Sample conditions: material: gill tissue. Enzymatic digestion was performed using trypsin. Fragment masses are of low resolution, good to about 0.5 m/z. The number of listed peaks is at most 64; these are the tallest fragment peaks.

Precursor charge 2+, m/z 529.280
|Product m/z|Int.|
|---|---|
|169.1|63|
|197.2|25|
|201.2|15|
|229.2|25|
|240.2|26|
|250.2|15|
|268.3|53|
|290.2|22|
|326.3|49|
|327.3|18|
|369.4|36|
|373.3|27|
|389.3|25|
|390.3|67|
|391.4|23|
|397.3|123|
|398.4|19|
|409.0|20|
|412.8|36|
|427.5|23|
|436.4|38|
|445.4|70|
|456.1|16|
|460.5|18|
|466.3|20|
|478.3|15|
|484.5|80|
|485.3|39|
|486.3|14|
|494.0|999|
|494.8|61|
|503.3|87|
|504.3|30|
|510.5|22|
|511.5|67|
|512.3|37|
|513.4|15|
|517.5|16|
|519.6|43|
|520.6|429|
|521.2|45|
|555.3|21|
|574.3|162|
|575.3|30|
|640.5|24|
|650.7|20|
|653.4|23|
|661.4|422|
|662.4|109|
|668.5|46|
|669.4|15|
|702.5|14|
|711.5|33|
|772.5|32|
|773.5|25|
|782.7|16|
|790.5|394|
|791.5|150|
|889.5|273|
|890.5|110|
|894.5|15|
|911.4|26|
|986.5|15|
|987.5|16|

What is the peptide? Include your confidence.
APVESALNEK
Probability: 99%

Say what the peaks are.
494.0 y9^2+, 520.6 p-H2O^2+, 661.4 y6, 790.5 y7, 889.5 y8, 574.3 y5, 791.5 y7 iso1, 397.3 b4, 890.5 y8 iso1, 662.4 y6 iso1, 503.3 y4, 484.5 b5, 445.4 y8^2+, 390.3 y3, 169.1 b2, 268.3 b3, 668.5 b7, 369.4 a4, 772.5 y7-H2O, 575.3 y5 iso1, 504.3 y4 iso1, 373.3 y3-NH3, 911.4 b9, 240.2 a3, 391.4 y3 iso1, 555.3 b6, 466.3 b5-H2O, 398.4 b4 iso1, 669.4 b7 iso1

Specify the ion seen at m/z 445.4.
The signal at m/z 445.4 is annotated y8^2+: the last 8 residues (VESALNEK), charge 2+.

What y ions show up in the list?
y3, y4, y5, y6, y7, y8 and y9.

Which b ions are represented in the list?
b2, b3, b4, b5, b6, b7 and b9.